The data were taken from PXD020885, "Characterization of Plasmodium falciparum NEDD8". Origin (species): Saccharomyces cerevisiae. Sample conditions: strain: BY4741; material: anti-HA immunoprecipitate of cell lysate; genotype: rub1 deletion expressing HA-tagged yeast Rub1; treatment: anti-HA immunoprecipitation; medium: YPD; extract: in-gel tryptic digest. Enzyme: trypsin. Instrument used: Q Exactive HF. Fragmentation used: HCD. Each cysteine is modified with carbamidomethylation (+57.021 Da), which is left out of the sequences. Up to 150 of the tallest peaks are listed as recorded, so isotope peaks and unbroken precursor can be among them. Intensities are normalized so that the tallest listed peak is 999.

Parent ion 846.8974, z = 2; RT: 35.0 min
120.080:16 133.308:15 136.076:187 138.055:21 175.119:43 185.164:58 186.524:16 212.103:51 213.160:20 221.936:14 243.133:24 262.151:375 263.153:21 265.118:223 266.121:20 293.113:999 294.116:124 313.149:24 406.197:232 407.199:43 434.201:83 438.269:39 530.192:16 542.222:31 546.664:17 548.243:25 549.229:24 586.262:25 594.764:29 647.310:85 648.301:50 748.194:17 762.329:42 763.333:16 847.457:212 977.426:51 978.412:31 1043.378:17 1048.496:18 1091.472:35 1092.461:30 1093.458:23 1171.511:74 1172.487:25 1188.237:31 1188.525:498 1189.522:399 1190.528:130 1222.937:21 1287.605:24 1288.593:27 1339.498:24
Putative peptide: YEIVPNTNDVNGDSR, 99%
Mods: none
Backbone bonds with an ion: 10 of 14
Protein's organism: Saccharomyces cerevisiae
Neutral mass: 1691.780 Da
Residues whose order the peaks leave open: Y1-E2, T7-D9, G12-D13
Assigned peaks:
136.076: immonium Y
175.119: y1
185.164: IV-CO internal
212.103: PN internal
213.160: IV internal
243.133: EI internal
262.151: y2
263.153: y2 isotope
265.118: a2
266.121: a2 isotope
293.113: b2
294.116: b2 isotope
313.149: PNT internal
406.197: b3
407.199: b3 isotope
434.201: y4
542.222: PNTND internal
548.243: y5
594.764: y11²⁺
647.310: y6
977.426: y9
1091.472: y10
1188.525: y11
1189.522: y11 isotope
1190.528: y11 2nd isotope